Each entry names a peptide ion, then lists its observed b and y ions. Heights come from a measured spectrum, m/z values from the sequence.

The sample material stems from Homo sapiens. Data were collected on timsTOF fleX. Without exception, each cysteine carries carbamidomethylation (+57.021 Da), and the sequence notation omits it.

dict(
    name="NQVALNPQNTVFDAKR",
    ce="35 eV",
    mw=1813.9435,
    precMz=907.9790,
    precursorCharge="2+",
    peakList={
    737.394: (100.0, "b(7)"),
    640.341: (94.7, "b(6)"),
    526.298: (59.3, "b(5)"),
    950.505: (57.5, "y(8)"),
    413.214: (46.9, "b(4)"),
    1402.744: (44.2, "y(12)"),
    836.462: (38.1, "y(7)"),
    1175.617: (18.6, "y(10)")
}
)

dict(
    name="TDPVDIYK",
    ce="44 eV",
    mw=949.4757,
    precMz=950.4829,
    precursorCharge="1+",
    peakList={
    423.260: (100.0, "y(3)"),
    641.314: (76.4, "b(6)"),
    538.287: (64.1, "y(4)"),
    734.408: (62.9, "y(6)"),
    804.377: (33.7, "b(7)")
}
)

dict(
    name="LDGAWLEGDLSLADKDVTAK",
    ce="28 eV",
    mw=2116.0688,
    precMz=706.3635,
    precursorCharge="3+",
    peakList={
    731.375: (100.0, "y(14)^2+"),
    944.986: (91.5, "y(18)^2+"),
    880.957: (81.3, "y(16)^2+"),
    580.830: (79.6, "y(11)^2+"),
    229.118: (75.4, "b(2)"),
    286.140: (74.6, "b(3)"),
    357.177: (72.9, "b(4)"),
    1002.500: (71.2, "y(19)^2+"),
    787.917: (69.5, "y(15)^2+"),
    661.388: (65.2, "y(6)"),
    666.854: (59.3, "y(13)^2+"),
    957.431: (52.5, "b(9)"),
    638.343: (44.9, "y(12)^2+"),
    543.256: (43.2, "b(5)"),
    776.415: (43.2, "y(7)"),
    785.383: (40.7, "b(7)"),
    656.340: (39.8, "b(6)"),
    916.475: (39.8, "y(17)^2+"),
    960.536: (22.0, "y(9)"),
    847.452: (16.1, "y(8)"),
    1047.568: (8.5, "y(10)"),
    1157.547: (7.6, "b(11)")
}
)

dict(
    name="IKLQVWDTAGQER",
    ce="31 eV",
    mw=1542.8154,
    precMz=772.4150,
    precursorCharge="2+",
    peakList={
    776.353: (100.0, "y(7)"),
    962.433: (100.0, "y(8)"),
    560.279: (92.2, "y(5)"),
    582.397: (85.9, "b(5)"),
    661.326: (40.6, "y(6)"),
    1189.560: (14.1, "y(10)")
}
)

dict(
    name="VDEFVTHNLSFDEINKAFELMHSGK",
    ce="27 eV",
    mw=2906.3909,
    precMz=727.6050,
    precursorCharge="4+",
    peakList={
    491.214: (100.0, "b(4)"),
    767.346: (60.6, "b(13)^2+"),
    291.166: (53.6, "y(3)"),
    926.949: (53.6, "y(16)^2+"),
    344.145: (47.1, "b(3)"),
    428.225: (45.2, "y(4)"),
    828.389: (43.2, "b(7)"),
    883.433: (42.6, "y(15)^2+"),
    1118.531: (41.3, "b(19)^2+"),
    801.392: (39.4, "y(7)"),
    1040.512: (38.1, "y(18)^2+"),
    752.385: (36.8, "y(13)^2+"),
    983.491: (27.7, "y(17)^2+"),
    1147.593: (26.4, "y(10)"),
    1019.498: (23.9, "y(9)"),
    401.200: (22.6, "y(7)^2+")
}
)

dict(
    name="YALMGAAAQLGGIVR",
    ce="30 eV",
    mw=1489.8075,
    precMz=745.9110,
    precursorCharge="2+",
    peakList={
    1012.590: (100.0, "y(11)"),
    884.531: (74.8, "y(9)"),
    813.494: (73.7, "y(8)"),
    607.291: (71.6, "b(6)"),
    678.328: (60.0, "b(7)"),
    501.314: (42.1, "y(5)"),
    1143.630: (36.8, "y(12)"),
    955.568: (20.0, "y(10)"),
    614.398: (10.5, "y(6)")
}
)

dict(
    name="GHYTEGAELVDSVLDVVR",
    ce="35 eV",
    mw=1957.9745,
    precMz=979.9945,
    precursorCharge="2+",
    peakList={
    459.199: (100.0, "b(4)"),
    787.467: (75.2, "y(7)"),
    845.342: (66.0, "b(8)"),
    902.494: (49.5, "y(8)"),
    358.151: (48.5, "b(3)"),
    1259.554: (45.4, "b(12)"),
    1172.522: (39.2, "b(11)"),
    716.300: (34.0, "b(7)"),
    645.263: (28.9, "b(6)"),
    588.241: (20.6, "b(5)")
}
)

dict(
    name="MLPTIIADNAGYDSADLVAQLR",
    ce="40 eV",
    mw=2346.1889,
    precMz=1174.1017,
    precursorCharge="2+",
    peakList={
    487.299: (100.0, "y(4)"),
    669.400: (73.3, "b(6)"),
    885.515: (64.4, "y(8)"),
    969.507: (53.4, "b(9)"),
    288.203: (45.2, "y(2)"),
    416.262: (34.3, "y(3)"),
    586.367: (30.8, "y(5)"),
    972.547: (30.8, "y(9)"),
    1040.544: (30.8, "b(10)"),
    699.451: (26.7, "y(6)"),
    1097.566: (26.7, "b(11)"),
    1533.725: (26.7, "b(15)"),
    1492.739: (26.0, "y(14)"),
    814.478: (23.3, "y(7)"),
    1307.659: (21.2, "y(12)"),
    1250.638: (19.2, "y(11)"),
    740.438: (17.8, "b(7)"),
    855.464: (7.5, "b(8)"),
    556.316: (6.8, "b(5)"),
    1260.629: (6.2, "b(12)"),
    1678.803: (6.2, "y(16)")
}
)

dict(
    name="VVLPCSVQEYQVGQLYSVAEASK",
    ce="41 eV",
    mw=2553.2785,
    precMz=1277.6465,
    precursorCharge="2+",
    peakList={
    755.412: (100.0, "b(7)"),
    505.262: (83.5, "y(5)"),
    1152.589: (76.5, "y(11)"),
    434.225: (71.8, "y(4)"),
    854.425: (56.5, "y(8)"),
    691.362: (52.9, "y(7)"),
    305.182: (10.6, "y(3)")
}
)

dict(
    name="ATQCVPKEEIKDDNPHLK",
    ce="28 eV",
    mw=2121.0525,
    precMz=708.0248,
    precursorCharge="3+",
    peakList={
    831.446: (100.0, "y(14)^2+"),
    733.386: (87.5, "y(12)^2+"),
    781.912: (77.9, "y(13)^2+"),
    723.378: (74.0, "y(6)"),
    911.462: (52.9, "y(15)^2+"),
    540.296: (35.6, "y(9)^2+"),
    966.500: (8.7, "y(8)")
}
)

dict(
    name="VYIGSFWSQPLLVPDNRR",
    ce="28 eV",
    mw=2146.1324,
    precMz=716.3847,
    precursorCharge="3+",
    peakList={
    886.466: (100.0, "y(15)^2+"),
    740.905: (48.1, "y(12)^2+"),
    943.008: (48.1, "y(16)^2+"),
    857.955: (31.8, "y(14)^2+"),
    263.139: (29.2, "b(2)"),
    647.865: (28.4, "y(11)^2+"),
    376.223: (26.9, "b(3)"),
    814.439: (26.6, "y(13)^2+"),
    378.709: (26.4, "y(6)^2+"),
    667.345: (26.4, "b(6)"),
    435.251: (25.2, "y(7)^2+"),
    1024.539: (24.6, "y(17)^2+"),
    1079.632: (21.2, "y(9)"),
    982.579: (19.5, "y(8)"),
    433.245: (16.6, "b(4)"),
    604.349: (14.9, "y(10)^2+"),
    1068.515: (12.3, "b(9)"),
    520.277: (12.0, "b(5)"),
    540.320: (10.9, "y(9)^2+"),
    1294.723: (9.7, "y(11)"),
    853.424: (8.6, "b(7)"),
    756.411: (6.3, "y(6)")
}
)